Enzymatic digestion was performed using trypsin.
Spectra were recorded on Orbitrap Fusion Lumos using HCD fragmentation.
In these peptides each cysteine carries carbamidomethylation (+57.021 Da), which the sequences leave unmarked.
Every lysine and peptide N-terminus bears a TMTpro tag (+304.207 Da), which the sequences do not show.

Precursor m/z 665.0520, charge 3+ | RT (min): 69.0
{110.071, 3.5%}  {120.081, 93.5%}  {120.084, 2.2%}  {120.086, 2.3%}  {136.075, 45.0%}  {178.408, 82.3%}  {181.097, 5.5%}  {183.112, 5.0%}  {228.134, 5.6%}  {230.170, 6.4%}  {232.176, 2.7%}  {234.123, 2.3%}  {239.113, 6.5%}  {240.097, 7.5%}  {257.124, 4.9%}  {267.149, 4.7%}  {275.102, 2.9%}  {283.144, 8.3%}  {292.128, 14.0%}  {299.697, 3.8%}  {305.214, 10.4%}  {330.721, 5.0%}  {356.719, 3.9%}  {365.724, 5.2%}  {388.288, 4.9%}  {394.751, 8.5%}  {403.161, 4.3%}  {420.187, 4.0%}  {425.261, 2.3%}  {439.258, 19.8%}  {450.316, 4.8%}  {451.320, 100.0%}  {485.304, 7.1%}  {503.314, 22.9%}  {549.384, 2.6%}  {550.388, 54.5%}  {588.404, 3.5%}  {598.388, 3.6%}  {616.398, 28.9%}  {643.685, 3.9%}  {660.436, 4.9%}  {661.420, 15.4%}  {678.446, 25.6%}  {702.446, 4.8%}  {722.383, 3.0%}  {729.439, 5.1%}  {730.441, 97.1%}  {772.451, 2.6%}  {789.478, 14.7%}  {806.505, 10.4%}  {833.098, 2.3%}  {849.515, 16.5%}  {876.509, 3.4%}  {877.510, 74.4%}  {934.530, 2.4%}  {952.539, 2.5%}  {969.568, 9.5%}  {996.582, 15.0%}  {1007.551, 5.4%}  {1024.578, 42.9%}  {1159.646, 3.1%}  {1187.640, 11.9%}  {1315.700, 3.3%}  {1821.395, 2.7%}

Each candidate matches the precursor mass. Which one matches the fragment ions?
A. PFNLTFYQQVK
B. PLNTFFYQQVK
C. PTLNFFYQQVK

Final answer: C, PTLNFFYQQVK.

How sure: 99%
Annotated peaks: y1 (451.320); b4 (730.441); immonium F (120.081); b5 (877.510); y2 (550.388); immonium Y (136.075); b6 (1024.578); b3 (616.398); y3 (678.446); b2 (503.314); a5 (849.515); y3-17 (661.420); a6 (996.582); y4-17 (789.478); int(YQ) (292.128); b7 (1187.640); intact tag (305.214); y4 (806.505); y5 (969.568); b2-18 (485.304); int(LN) (228.134); b6-17 (1007.551); int(QQ) (257.124); y3-18 (660.436); a4 (702.446); int(YQQ) (420.187); b3-18 (598.388); a3 (588.404); b8 (1315.700); a7 (1159.646); y5-17 (952.539)